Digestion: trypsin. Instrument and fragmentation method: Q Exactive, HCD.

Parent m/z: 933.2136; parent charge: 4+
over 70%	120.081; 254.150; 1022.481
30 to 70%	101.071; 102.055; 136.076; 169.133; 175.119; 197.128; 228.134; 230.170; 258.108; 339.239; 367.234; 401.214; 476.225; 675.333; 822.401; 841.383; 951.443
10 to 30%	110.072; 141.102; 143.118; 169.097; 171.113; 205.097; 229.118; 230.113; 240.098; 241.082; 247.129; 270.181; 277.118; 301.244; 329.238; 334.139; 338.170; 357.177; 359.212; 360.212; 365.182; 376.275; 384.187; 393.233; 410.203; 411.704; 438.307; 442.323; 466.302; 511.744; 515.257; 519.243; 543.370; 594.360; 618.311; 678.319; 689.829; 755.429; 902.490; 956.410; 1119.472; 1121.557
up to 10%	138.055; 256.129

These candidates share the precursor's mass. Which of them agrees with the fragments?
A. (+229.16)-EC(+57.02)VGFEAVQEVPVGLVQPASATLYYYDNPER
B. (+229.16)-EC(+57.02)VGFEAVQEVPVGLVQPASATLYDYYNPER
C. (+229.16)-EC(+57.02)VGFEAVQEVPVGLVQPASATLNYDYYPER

(+229.16)-EC(+57.02)VGFEAVQEVPVGLVQPASATLYDYYNPER, candidate B. The matched b and y ions number 13 for A, 15 for B and 11 for C.

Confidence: 99%
Assigned peaks: {"y1": 175.119, "y3": 401.214, "y4": 515.257, "y5": 678.319, "y6": 841.383, "y7": 956.410, "y8": 1119.472, "b1": 359.212, "b2": 519.243, "b3": 618.311, "b4": 675.333, "b5": 822.401, "b6": 951.443, "b7": 1022.481, "b8": 1121.557, "y3-NH3": 384.187, "int ASA": 230.113, "int PVG": 254.150, "int PAS": 256.129, "int VGL": 270.181, "int GFE": 334.139, "int VQE": 357.177, "int PVGL": 367.234, "int PVGLV": 466.302, "int PVGLVQ": 594.360, "Q immonium": 101.071, "E immonium": 102.055, "F immonium": 120.081, "Y immonium": 136.076, "intact tag": 230.170}